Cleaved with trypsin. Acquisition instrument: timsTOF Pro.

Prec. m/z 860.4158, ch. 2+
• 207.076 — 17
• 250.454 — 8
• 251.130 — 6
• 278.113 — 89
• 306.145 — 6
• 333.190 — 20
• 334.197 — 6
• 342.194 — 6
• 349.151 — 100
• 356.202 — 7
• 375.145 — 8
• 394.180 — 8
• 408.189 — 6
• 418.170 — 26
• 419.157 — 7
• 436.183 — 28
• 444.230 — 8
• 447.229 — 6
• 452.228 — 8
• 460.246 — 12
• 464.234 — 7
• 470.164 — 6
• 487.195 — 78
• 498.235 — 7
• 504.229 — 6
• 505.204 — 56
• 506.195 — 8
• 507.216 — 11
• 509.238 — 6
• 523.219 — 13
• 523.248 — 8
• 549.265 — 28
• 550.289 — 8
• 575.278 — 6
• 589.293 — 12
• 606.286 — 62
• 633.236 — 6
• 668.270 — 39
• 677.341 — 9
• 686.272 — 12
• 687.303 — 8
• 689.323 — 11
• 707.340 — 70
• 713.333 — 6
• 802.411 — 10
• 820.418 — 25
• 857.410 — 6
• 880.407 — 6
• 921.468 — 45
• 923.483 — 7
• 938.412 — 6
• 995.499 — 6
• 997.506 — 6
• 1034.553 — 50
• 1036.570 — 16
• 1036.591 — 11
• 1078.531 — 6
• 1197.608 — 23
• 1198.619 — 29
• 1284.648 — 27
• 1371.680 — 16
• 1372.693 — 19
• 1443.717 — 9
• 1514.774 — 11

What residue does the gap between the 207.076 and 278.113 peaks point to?
They sit 71.037 apart, and that matches alanine (A) (residue mass 71.037).

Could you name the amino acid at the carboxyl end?
Lysine [K].

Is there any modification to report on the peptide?
Yes, modified as follows: carbamylation on the N-terminus.

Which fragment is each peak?
- 333.190: y2 +WK
- 549.265: y4 +SE
- 606.286: y5 +G
- 707.340: y6 +T
- 820.418: y7 +L
- 921.468: y8 +T
- 1034.553: y9 +L
- 1197.608: y10 +Y
- 1284.648: y11 +S
- 1371.680: y12 +S
- 207.076: b1 +(carb)-Y
- 278.113: b2 +A
- 349.151: b3 +A
- 436.183: b4 +S
- 523.219: b5 +S
- 686.272: b6 +Y
- 444.230: y3-H2O
- 689.323: y6-H2O
- 802.411: y7-H2O
- 452.228: y8-H2O 2+
- 677.341: y12-H2O 2+
- 418.170: b4-H2O
- 505.204: b5-H2O
- 668.270: b6-H2O
- 408.189: a4
- 1198.619: y10 isotope
- 1372.693: y12 isotope

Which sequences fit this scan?
(carb)-YAASSYLTLTGSEWK
Assignment confidence: 90%

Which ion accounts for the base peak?
The ion at m/z 349.151 is b3, corresponding to the first 3 residues (YAA), charge 1+.

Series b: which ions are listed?
b1, b2, b3, b4, b5 and b6.

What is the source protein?
Ig-like domain-containing protein (JEQ12_007521, A0A836CU14), residues 415 to 429 (shared; other genes: 1).

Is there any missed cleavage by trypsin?
None.